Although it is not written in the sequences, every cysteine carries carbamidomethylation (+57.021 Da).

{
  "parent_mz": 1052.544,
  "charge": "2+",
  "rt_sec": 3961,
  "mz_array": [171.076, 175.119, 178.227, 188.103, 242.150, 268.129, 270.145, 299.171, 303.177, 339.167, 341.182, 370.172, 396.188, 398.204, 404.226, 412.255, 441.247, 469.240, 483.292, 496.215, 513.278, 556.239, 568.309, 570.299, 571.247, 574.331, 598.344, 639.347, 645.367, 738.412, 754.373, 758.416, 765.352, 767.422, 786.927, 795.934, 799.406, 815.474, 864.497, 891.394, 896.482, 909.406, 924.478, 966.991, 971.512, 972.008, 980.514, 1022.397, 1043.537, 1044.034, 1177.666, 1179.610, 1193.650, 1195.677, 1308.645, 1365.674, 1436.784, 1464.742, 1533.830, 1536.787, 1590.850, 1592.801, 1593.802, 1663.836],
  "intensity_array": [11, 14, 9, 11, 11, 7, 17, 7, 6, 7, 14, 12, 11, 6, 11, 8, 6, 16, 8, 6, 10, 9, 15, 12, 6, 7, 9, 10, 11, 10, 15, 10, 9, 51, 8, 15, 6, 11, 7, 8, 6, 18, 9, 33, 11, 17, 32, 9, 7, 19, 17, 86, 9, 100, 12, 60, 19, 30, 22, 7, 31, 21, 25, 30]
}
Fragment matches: 175.119 = y1 +R; 303.177 = y3 +GA; 404.226 = y4 +T; 574.331 = y6 +GI; 645.367 = y7 +A; 815.474 = y9 +GI; 1195.677 = y13; 598.344 = y13^2+; 1436.784 = y16 +P(+15.99)GA; 1533.830 = y17 +P; 767.422 = y17^2+; 1590.850 = y18 +G; 795.934 = y18^2+; 980.514 = y22^2+; 571.247 = b7; 909.406 = b11; 1177.666 = y13-18; 758.416 = y17-18^2+; 786.927 = y18-18^2+; 971.512 = y22-18^2+; 972.008 = y22-17^2+; 496.215 = b6-18; 891.394 = b11-18; 1043.537 = precursor-18^2+; 1044.034 = precursor-17^2+; 171.076 = int P(+15.99)G; 242.150 = int GIA; 268.129 = int GPP(+15.99); 299.171 = int GIAG; 339.167 = int PP(+15.99)GA; 370.172 = int P(+15.99)GAQ; 396.188 = int QGPP(+15.99)
Top hit: GSP(+15.99)GAQGPP(+15.99)GAP(+15.99)GPLGIAGITGAR [speculative]
Measured neutral mass: 2103.073 Da

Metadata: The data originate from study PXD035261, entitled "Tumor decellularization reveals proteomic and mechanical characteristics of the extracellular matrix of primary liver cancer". Sample origin: Homo sapiens. Protease: trypsin. These are HCD spectra acquired on Orbitrap Fusion Lumos.